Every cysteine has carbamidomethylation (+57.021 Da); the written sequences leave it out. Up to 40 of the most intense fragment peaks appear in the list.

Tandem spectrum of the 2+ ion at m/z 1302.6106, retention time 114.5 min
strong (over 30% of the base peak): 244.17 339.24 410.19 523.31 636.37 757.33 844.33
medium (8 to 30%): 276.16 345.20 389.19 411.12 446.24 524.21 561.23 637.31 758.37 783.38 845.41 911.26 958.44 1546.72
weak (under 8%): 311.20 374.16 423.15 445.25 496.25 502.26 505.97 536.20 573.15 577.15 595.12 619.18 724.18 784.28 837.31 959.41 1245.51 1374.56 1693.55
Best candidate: [-17.0265]-QQVALLM[+15.9949]QM[+15.9949]TAEESANSPVDTTPK
Match confidence: confident, 99%
PTMs: cyclisation to pyroglutamate on the N-terminus, oxidation on M7 and oxidation on M9; Elemental formula: C108H178N28O42S2; Calculated mass: 2603.2095 Da; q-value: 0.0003; Protein: Ankyrin repeat domain-containing protein 11 (Ankrd11, E9Q4F7); Protein's organism: Mus musculus; Measured neutral mass: 2603.207 Da
Explained peaks: {"y2": 244.17, "a3": 311.20, "b3": 339.24, "y3": 345.20, "b4": 410.19, "b4 M+1": 411.12, "y4": 446.24, "b5": 523.31, "b5 M+1": 524.21, "y5": 561.23, "b6": 636.37, "b6 M+1": 637.31, "y7": 757.33, "y7 M+1": 758.37, "b7": 783.38, "b7 M+1": 784.28, "y8": 844.33, "y8 M+1": 845.41, "y17++ or b8": 911.26, "y9": 958.44, "y9 M+1": 959.41, "y12": 1245.51, "y13": 1374.56, "y15": 1546.72}

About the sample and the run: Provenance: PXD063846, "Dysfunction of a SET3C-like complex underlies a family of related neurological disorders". The sample material stems from Mus musculus. The sample: material: cells; treatment: bait: wild-type EGFP-ANKRD11. Proteolytic enzyme: trypsin. The fragments were produced by HCD. Low-resolution MS/MS; allow 0.5 m/z on fragment masses.